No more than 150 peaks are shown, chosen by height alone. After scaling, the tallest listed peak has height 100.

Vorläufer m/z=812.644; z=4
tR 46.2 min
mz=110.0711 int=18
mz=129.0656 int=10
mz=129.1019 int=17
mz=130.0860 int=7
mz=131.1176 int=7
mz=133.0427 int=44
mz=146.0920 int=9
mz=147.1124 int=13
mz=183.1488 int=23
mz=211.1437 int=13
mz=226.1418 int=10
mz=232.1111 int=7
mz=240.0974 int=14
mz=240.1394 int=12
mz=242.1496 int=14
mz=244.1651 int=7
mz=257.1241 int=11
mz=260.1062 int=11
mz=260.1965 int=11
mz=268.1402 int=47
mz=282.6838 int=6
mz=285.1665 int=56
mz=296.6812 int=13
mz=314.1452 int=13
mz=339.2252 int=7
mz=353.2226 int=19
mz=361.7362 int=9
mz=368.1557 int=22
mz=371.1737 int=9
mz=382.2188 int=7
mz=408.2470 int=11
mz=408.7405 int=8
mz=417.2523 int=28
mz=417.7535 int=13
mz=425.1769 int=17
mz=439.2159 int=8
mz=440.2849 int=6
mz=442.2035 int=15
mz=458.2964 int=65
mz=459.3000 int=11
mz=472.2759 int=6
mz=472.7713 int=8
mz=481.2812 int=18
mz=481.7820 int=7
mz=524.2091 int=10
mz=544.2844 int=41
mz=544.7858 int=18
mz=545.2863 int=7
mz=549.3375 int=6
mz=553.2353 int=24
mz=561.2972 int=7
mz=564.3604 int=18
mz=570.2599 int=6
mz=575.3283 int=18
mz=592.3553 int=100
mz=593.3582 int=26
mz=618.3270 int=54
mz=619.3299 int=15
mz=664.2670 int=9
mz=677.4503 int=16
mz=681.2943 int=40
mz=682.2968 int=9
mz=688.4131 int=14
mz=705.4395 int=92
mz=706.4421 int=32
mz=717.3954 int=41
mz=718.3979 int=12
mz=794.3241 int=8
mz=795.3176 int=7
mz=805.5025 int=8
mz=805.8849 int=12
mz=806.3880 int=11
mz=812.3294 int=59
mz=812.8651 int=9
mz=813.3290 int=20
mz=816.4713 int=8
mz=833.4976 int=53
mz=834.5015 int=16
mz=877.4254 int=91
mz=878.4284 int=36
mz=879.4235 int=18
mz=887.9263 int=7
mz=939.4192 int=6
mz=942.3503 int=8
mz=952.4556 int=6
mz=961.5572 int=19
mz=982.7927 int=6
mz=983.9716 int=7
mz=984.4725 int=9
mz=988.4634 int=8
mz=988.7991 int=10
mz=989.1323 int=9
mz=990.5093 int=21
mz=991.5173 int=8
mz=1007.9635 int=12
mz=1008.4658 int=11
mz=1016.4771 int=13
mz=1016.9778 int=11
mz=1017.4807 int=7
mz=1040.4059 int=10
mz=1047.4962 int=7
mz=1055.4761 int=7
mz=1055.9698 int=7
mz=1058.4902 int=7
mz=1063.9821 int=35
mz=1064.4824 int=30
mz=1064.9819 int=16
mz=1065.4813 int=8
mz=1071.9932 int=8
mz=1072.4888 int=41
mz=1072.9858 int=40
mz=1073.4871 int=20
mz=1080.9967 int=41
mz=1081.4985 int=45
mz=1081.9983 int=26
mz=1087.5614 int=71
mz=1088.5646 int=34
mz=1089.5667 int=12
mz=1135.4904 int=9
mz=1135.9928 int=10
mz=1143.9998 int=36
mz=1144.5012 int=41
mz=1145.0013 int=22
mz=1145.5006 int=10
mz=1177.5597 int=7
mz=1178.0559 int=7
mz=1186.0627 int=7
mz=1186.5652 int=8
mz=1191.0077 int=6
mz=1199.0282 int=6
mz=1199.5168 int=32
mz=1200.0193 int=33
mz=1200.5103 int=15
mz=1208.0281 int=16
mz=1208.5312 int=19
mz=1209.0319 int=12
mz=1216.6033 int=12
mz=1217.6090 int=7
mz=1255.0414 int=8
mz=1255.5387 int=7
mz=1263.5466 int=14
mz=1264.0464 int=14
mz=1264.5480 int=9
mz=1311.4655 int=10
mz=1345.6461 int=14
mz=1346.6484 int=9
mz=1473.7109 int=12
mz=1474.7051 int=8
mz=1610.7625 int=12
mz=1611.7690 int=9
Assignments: b5 = 592.36; b6 = 705.44; y7 = 877.43; y9 = 1087.56; y4 = 458.30; b2 = 285.17; y5 = 618.33; b7 = 833.50; b2-NH3 = 268.14; b17++ M+1 = 1081.50; imm(C(cam)) = 133.04; b17++ = 1081.00; y9++ = 544.28; b17-NH3++ = 1072.49; y6 = 717.40; y18++ M+1 = 1144.50; b17-NH3++ M+1 = 1072.99; y18++ = 1144.00; y7 M+1 = 878.43; y17++ = 1063.98; y9 M+1 = 1088.56; y19-NH3++ M+1 = 1200.02; y19-NH3++ = 1199.52; b6 M+1 = 706.44; y17++ M+1 = 1064.48; b7++ = 417.25; b17++ M+2 = 1082.00; b5 M+1 = 593.36; int. PL-CO = 183.15; y18++ M+2 = 1145.00; y8 = 990.51; b17-NH3++ M+2 = 1073.49; y19++ M+1 = 1208.53; b6++ = 353.22; b8 = 961.56; b5-NH3 = 575.33; imm(H) = 110.07; y9++ M+1 = 544.79; b8++ = 481.28; a5 = 564.36; y1-H2O = 129.10; y17++ M+2 = 1064.98; y19++ = 1208.03; b7 M+1 = 834.50; y5 M+1 = 619.33; b6-NH3 = 688.41; y20-NH3++ = 1263.55; y11 = 1345.65; y20-NH3++ M+1 = 1264.05; int. LQ = 242.15; b16++ = 1016.48; b7++ M+1 = 417.75; y1 = 147.11; b5++ = 296.68; int. PL = 211.14; y6 M+1 = 718.40; y12 = 1473.71; y13 = 1610.76; y19++ M+2 = 1209.03; y9 M+2 = 1089.57; b4++ = 240.14; b16-NH3++ = 1007.96; y13++ = 805.88; y10 = 1216.60; b16++ M+1 = 1016.98; y2 = 260.20; b16-NH3++ M+1 = 1008.47; int. QQ = 257.12; int. C[Carbamidomethyl]V = 260.11; y4 M+1 = 459.30; b7-H2O++ = 408.25; y13++ M+1 = 806.39; y24+++ M+1 = 988.80; y18-NH3++ M+1 = 1135.99; int. HQEE = 524.21; y18++ M+3 = 1145.50; y20-NH3++ M+2 = 1264.55; y18-NH3++ = 1135.49; y16++ M+1 = 984.47; y11 M+1 = 1346.65; y13 M+1 = 1611.77; y24+++ M+2 = 989.13; int. PLC[Carbamidomethyl] = 371.17; y8 M+1 = 991.52; b7-NH3++ = 408.74; y24+++ = 988.46; y7++ = 439.22; b8-NH3++ = 472.77; b19++ M+1 = 1186.57; b17-H2O++ = 1071.99; y12 M+1 = 1474.71; a7 = 805.50; y17++ M+3 = 1065.48; b7-NH3 = 816.47; y17-NH3++ = 1055.48; b9++ = 561.30; y16++ = 983.97; y10 M+1 = 1217.61; y9++ M+2 = 545.29; b19-NH3++ M+1 = 1178.06; b19-NH3++ = 1177.56; b8++ M+1 = 481.78; y17-NH3++ M+1 = 1055.97; int. C[Carbamidomethyl]V-CO = 232.11; b19++ = 1186.06; b14++ = 887.93; b3 = 382.22; b16++ M+2 = 1017.48; y1-NH3 = 130.09; y4-H2O = 440.28; y19-H2O++ = 1199.03; b8-H2O++ = 472.28; int. PPLLQ = 549.34
Likeliest peptide: QRPPLLQQC[Carbamidomethyl]C[Carbamidomethyl]NELHQEEPLC[Carbamidomethyl]VC[Carbamidomethyl]PTLK [99%]
Modified residues: carbamidomethylation on C9, carbamidomethylation on C10, carbamidomethylation on C20 and carbamidomethylation on C22; Calculated mass: 3246.5406 Da; Explained intensity: 83%; Bond coverage: 21 of 25; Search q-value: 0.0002

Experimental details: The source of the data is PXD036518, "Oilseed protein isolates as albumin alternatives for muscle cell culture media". Experimental condition: organism: Brassica napus; material: rapeseed protein isolate; extract: alkaline extraction, acid precipitation, soluble at pH 7.2, ultrafiltration 3 kDa. Cleavage enzyme: trypsin. MS/MS on Orbitrap Exploris 480, fragmentation by HCD.